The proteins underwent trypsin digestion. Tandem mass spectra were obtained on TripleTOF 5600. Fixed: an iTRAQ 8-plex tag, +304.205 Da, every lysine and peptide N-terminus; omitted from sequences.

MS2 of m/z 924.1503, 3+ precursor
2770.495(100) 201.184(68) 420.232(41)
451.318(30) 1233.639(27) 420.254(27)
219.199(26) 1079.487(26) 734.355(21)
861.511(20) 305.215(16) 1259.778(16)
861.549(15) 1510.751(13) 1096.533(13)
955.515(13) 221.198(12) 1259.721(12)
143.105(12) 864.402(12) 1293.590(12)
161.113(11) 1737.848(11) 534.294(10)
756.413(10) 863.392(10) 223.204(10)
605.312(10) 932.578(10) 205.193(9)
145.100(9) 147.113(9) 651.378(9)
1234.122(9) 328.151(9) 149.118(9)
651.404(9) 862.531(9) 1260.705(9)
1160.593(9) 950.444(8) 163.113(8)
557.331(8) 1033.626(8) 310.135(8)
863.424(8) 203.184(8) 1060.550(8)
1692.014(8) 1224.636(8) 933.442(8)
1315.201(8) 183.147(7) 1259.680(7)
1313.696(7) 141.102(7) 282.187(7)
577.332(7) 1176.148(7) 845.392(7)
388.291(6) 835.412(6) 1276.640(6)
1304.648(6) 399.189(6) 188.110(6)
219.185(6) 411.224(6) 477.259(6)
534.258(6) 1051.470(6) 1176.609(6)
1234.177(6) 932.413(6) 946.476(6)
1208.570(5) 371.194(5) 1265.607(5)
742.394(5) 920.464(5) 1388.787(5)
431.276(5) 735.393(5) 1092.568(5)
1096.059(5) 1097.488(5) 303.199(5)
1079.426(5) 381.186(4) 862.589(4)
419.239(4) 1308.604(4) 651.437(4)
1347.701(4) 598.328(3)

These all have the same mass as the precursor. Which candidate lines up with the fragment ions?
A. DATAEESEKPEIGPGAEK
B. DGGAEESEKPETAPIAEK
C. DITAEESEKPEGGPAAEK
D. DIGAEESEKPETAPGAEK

B, sequence DGGAEESEKPETAPIAEK.

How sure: 99%
Identified fragments:
305.215: tag ion
328.151: internal-PET
399.189: internal-PETA
411.224: internal-PIAE
420.232: b1
431.276: y5(2+)
451.318: y1
477.259: b2
605.312: b4
651.404: y3
734.355: b5
835.412: a6
845.392: b6-18
861.549: y5
863.392: b6
932.413: b7-18
932.578: y6
946.476: b13-18(2+)
950.444: b7
1033.626: y7
1060.550: b15(2+)
1079.487: b8
1096.059: b16(2+)
1160.593: b17(2+)
1176.148: y17(2+)
1259.721: y9
1692.014: y10
1737.848: b11
2770.495: precursor